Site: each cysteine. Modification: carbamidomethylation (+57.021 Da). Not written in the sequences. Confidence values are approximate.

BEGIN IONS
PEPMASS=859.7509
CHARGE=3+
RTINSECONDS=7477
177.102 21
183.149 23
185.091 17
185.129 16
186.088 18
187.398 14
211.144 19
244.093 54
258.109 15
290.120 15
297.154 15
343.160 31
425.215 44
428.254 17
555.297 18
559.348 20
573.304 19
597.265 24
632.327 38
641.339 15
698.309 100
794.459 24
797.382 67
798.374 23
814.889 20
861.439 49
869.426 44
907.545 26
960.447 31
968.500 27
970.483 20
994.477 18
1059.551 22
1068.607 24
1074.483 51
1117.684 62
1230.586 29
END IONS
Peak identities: 698.309 [y(6)], 797.382 [y(7)], 1074.483 [y(9)], 425.215 [y(3)], 960.447 [y(8)], 1230.586 [y(11)], 597.265 [y(5)], 573.304 [b(6)], 555.297 [b(6)-H2O], 290.120 [b(3)]
Peptide call: MGTGLLVTELM[Oxidation]GQGVNYVTGDYSR
Posterior probability: 90%
Could also be: nothing close
PTMs: oxidation on M11; Monoisotopic mass: 2576.2251 Da; Matched intensity: 37%; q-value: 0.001; Source protein: Peptidase required for the maturation and secretion of the antibiotic peptide MccB17 (pmbA, Q1LK79); Position in protein: 372-395; Organism: Cupriavidus metallidurans; Measured neutral mass: 2576.231 Da; Residues whose order the peaks leave open: M1-T3, G4-L6, V7-Q13, G14-V15, G20-D21, Y22-R24

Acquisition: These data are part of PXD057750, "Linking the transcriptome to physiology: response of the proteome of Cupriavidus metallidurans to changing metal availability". The sample is from Cupriavidus metallidurans CH34. Sample details: medium: Tris-buffered mineral salt medium with sodium gluconate. The protein sample was treated with trypsin for digestion. Instrument used: Orbitrap Exploris 480. Fragmentation used: HCD.